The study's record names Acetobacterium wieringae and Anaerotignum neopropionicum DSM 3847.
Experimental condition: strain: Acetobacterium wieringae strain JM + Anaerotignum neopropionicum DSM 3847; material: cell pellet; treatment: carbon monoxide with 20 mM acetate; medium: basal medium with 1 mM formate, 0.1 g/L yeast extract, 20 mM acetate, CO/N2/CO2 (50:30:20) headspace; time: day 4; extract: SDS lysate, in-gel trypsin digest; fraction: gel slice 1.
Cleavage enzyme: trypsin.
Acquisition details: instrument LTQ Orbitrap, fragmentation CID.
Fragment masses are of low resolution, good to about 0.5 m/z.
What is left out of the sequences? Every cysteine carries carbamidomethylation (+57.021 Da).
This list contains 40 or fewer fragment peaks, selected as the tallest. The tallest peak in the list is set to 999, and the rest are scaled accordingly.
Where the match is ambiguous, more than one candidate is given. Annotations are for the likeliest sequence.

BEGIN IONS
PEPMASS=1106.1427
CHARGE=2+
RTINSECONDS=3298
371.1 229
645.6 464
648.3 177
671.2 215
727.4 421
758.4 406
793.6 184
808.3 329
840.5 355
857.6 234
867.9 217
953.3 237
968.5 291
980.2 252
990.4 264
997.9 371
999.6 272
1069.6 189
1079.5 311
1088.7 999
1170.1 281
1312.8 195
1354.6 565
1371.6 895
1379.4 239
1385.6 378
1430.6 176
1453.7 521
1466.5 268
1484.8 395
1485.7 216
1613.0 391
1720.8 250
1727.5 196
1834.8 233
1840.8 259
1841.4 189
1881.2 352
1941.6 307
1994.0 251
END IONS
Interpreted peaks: [(645.6, "y6"), (758.4, "y7 +L"), (857.6, "y8 +V"), (1371.6, "y13"), (1484.8, "y14 +I"), (1613.0, "y15 +K"), (1840.8, "y17 +ID"), (999.6, "y19²⁺ +GV"), (371.1, "b4"), (727.4, "b7 +IDK"), (840.5, "b8 +I"), (1354.6, "b13"), (1453.7, "b14 +V"), (1881.2, "b18"), (1994.0, "b19 +I"), (997.9, "b19²⁺"), (1485.7, "y14 isotope")]
Candidate sequences:
  ITGVIDKINSEIAVLEANIAK 90%
Calculated mass: 2210.2522 Da
Error: +8.4 ppm
Intensity explained: 51%
Bond coverage: 10 of 20
Order taken from the database: I1-T2, G3-V4, I5-D6, N9-A13, E16-N18, A20-K21